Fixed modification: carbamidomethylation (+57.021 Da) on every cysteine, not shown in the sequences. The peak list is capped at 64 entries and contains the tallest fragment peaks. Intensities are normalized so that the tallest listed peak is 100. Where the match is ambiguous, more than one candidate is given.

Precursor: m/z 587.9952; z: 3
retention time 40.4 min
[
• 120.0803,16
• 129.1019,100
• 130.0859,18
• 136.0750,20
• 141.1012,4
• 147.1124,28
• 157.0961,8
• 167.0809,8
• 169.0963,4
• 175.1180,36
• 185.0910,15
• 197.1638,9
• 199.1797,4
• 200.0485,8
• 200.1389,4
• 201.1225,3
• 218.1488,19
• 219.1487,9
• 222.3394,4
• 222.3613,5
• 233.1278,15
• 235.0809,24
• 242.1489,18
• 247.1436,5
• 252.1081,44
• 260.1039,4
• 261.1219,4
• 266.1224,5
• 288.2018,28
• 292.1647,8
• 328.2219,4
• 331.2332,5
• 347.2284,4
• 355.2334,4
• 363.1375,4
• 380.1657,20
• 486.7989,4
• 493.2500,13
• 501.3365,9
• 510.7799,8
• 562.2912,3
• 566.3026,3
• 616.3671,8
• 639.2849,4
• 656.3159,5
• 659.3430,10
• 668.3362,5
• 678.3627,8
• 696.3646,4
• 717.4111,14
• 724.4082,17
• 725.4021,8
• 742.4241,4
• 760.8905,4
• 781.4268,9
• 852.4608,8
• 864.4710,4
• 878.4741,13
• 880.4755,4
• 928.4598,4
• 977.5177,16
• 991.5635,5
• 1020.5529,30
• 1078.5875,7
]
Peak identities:
175.1180 y1
288.2018 y2
724.4082 y6
852.4608 y7
1020.5529 y9
510.7799 y9(2+)
742.4241 b6
725.4021 b6-17
Possible peptides:
1. KLLQMQPAQHGEIIR (confidence 0.90)
Modified residues: none
Error: -4.6 ppm
Intensity explained: 19%
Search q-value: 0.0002
Organism: Mus musculus

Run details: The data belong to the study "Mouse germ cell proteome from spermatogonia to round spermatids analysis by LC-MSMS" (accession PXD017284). Sample organism: Mus musculus. Proteomic profiling of mouse male germ cells isolated at nine sub-stages of spermatogenesis, from spermatogonia through meiosis to round spermatids. Each sample's peptides were split into five high-pH fractions and each fraction was analysed three times. The sample: material: male germ cells; fraction: fraction 4. Proteolysis: trypsin. The spectra come from Q Exactive HF, and fragmentation was by HCD.